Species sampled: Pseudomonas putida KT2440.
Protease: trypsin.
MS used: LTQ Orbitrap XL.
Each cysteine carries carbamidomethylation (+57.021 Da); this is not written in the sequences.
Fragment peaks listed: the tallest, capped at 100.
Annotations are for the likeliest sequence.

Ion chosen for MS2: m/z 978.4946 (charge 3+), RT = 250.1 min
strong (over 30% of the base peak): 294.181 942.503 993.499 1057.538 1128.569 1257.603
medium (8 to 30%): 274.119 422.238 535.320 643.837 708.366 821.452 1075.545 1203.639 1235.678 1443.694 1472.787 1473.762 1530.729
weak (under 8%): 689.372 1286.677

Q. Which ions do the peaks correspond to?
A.
294.18 → y2 +FK
422.24 → y4 +GA
535.32 → y5 +L
942.50 → y8 +PYF
1057.54 → y9 +D
1128.57 → y10 +A
1257.60 → y11 +E
1443.69 → y12 +W
1530.73 → y13 +S
708.37 → b7
821.45 → b8 +I
993.50 → b10 +GD
1203.64 → b12 +PI
1286.68 → b13-18
643.84 → b13-18^2
1472.79 → b15-18
274.12 → SW internal

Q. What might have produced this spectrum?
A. TDIAGHIIGDPITVSWEADPYFLGAFK
Match probability: 0.99
Could also be: none close

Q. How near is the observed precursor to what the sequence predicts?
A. Calculation gives m/z 978.4955, hence an error of -0.9 ppm.

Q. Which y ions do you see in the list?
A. y2, y4, y5, y8, y9, y10, y11, y12 and y13.

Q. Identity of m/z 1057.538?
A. m/z 1057.538 is labelled y9, which refers to the last 9 residues (DPYFLGAFK), charge 1+.